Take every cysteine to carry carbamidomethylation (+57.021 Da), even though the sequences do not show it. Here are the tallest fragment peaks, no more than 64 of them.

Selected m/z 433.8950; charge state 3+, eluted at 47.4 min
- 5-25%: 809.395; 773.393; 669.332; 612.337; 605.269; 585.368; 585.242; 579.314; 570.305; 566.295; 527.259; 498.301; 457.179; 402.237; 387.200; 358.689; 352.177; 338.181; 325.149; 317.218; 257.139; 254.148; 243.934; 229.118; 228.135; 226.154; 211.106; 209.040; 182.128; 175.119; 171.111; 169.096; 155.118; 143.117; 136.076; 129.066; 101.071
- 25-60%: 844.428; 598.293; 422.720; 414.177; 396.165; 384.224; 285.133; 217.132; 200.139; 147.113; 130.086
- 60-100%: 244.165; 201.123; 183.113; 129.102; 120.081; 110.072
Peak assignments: [(147.113, "y1 +K"), (317.218, "y3 +GI"), (579.314, "y5 +FD"), (358.689, "y6++ +H"), (773.393, "y7 +G"), (387.200, "y7++"), (844.428, "y8 +A"), (422.720, "y8++"), (228.135, "b2 +QV"), (129.102, "y1-H2O"), (130.086, "y1-NH3"), (211.106, "b2-NH3"), (325.149, "b3-H2O"), (566.295, "b6-H2O"), (352.177, "b7-H2O++"), (101.071, "a1"), (200.139, "a2"), (129.066, "internal AG"), (143.117, "internal GI-CO"), (171.111, "internal GI"), (201.123, "internal DI-CO"), (229.118, "internal DI"), (257.139, "internal HF-CO"), (285.133, "internal HF"), (110.072, "immonium H"), (120.081, "immonium F")]
Peptide call: QVDIAGHFDGIK
ID confidence: confident
Calculated mass: 1298.6619 Da | Precursor error: +1.0 ppm | Matched intensity: 60% | Cleavages seen: 7 of 11 | Protein match: Alpha/beta hydrolase (IGS65_002895, A0AAX1K3T3)

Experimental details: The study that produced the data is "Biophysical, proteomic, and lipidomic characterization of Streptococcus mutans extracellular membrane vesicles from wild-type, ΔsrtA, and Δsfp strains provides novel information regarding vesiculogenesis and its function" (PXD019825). Sample organism: Streptococcus mutans serotype C. Sample conditions: material: cytoplasmic membrane; medium: Terleckyj defined medium; genotype: srtA deletion. Digestion was done with trypsin. MS instrument: Q Exactive HF.